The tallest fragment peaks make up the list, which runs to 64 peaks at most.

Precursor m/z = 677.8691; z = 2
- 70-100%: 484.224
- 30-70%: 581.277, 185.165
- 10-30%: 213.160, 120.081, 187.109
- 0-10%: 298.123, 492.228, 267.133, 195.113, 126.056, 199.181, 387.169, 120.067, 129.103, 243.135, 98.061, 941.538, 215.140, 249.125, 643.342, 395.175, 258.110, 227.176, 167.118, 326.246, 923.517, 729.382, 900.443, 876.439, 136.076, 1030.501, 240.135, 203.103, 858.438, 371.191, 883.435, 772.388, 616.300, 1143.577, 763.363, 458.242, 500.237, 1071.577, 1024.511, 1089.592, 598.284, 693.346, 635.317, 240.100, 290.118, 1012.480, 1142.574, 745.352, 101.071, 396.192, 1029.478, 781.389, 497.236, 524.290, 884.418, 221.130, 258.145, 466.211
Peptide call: VLLEQEKTFFT
Reliability: 99%
Mods: none | Elemental formula: C64H99N13O19 | Calculated mass: 1353.7180 Da | Mass error: +4.2 ppm | Bond coverage: 8 of 10 | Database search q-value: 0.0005 | Organism: Homo sapiens | Order not fixed by the main ion series: V1-L2, K7-T8
What each peak is: 120.067 y1, 267.133 y2, 643.342 y5, 772.388 y6, 900.443 y7, 1029.478 y8, 1142.574 y9, 213.160 b2, 326.246 b3, 941.538 b8, 249.125 y2-H2O, 396.192 y3-H2O, 497.236 y4-H2O, 883.435 y7-NH3, 1012.480 y8-NH3, 923.517 b8-H2O, 1071.577 b9-NH3, 185.165 a2, 371.191 int(LEQ), 500.237 int(LEQE), 524.290 int(KTFF), 101.071 imm Q, 120.081 imm F, 1143.577 y9 M+1

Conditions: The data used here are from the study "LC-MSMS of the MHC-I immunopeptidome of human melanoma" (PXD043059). In terms of species, the sample is from Homo sapiens. Recorded for this sample: extract: MHC class I immunoprecipitated peptides. Protease digestion: not performed. Spectra from orbitrap.